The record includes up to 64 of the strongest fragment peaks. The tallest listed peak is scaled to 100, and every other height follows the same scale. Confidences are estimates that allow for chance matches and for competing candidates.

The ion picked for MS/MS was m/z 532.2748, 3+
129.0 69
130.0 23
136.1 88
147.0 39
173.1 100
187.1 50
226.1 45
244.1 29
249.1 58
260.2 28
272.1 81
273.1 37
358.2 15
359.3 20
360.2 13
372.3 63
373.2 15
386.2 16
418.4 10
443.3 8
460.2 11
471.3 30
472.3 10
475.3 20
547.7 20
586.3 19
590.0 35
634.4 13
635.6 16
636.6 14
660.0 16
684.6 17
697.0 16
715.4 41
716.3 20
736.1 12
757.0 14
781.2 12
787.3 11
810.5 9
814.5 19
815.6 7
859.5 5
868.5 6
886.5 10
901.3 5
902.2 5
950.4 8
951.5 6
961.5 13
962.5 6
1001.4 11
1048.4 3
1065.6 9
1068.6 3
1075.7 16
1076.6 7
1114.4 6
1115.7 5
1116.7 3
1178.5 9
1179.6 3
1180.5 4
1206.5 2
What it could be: {"YINENFVEDVPKK": 0.99}
Mods: none
Elemental formula: C73H111N17O23
Theoretical neutral mass: 1593.8039 Da
Precursor mass error: -0.8 ppm
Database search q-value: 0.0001
Source protein: Arachidonate 12-lipoxygenase, 12R type S homeolog (alox12b.S, Q5FWK8)
Species: Xenopus laevis
Measured neutral mass: 1593.803 Da
Residues whose order the peaks leave open: Y1-I2, N3-E4, P11-K12
Peak labels:
y1-18: 129.0
imm. Y: 136.1
y1: 147.0
a2: 249.1
y7^3+: 272.1
y6^2+: 358.2
y9^3+: 359.3
y3: 372.3
y3 isotope: 373.2
y4: 471.3
y4 isotope: 472.3
y5: 586.3
y11^2+: 660.0
y6: 715.4
b6: 781.2
y7: 814.5
y7 isotope: 815.6
y8: 961.5
y8 isotope: 962.5
y9: 1075.7
y9 isotope: 1076.6
b10-17: 1206.5

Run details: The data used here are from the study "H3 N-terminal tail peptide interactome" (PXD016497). Organism of origin: Xenopus laevis. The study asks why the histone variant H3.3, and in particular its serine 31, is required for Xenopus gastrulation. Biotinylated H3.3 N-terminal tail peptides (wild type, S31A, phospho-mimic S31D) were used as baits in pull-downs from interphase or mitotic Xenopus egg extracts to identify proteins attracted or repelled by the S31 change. Sample conditions: material: egg extract; extract: biotinylated H3.3 N-terminal tail peptide pull-down, streptavidin beads. Proteins were digested with trypsin. Note that the data were acquired on Orbitrap Fusion with HCD fragmentation. The fragment scans are low resolution (about ±0.5 m/z).